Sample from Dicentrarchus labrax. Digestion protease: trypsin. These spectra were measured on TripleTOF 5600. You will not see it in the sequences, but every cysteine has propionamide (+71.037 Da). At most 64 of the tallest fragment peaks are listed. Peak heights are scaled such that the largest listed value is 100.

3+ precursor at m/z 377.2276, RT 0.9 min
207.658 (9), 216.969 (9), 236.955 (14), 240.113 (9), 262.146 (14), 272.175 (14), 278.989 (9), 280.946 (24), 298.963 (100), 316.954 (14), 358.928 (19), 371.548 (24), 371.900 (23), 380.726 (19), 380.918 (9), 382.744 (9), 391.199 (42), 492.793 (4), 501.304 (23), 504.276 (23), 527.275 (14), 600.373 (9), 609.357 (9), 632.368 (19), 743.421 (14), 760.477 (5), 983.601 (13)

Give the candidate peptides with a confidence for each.
KQLQKLESR
Confidence in the match: 95%

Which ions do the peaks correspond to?
391.199 y3, 371.548 precursor-NH3+++, 504.276 y4, 380.726 y6++, 632.368 y5

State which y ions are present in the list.
y3, y4, y5 and y6.

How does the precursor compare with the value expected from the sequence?
The theoretical m/z is 377.2278, which gives an error of -0.5 ppm.

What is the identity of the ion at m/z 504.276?
Assignment for m/z 504.276: y4, i.e. the last 4 residues (LESR), charge 1+.